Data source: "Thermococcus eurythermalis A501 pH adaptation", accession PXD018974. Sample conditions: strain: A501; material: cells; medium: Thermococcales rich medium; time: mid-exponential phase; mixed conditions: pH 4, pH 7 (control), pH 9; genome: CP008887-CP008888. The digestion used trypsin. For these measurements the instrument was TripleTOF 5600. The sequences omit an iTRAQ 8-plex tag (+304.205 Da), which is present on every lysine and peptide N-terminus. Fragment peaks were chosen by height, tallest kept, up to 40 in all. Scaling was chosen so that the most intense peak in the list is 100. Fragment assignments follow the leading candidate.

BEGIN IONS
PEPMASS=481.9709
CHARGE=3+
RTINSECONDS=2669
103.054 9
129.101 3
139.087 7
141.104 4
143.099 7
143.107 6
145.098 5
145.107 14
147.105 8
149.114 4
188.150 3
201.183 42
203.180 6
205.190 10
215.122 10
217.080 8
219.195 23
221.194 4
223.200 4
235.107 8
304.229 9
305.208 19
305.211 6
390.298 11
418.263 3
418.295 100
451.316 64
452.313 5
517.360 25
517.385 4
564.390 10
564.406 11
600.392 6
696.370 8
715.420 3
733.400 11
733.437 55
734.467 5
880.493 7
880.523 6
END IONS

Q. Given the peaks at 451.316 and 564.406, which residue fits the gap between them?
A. The distance between the peaks is 113.090, which fits the residue mass of leucine or isoleucine (L/I), 113.084.

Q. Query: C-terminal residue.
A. K (lysine).

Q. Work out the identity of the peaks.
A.
  451.32 y1 +K
  564.41 y2 +L
  418.30 b1 +L
  517.36 b2 +V
  733.44 b4 +TD
  880.52 b5 +F
  600.39 b3-H2O
  715.42 b4-H2O
  390.30 a1
  217.08 int(TD)
  305.21 whole tag
  452.31 y1 13C

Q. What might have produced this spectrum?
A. LVTDFLK
Confidence: very strong, 99%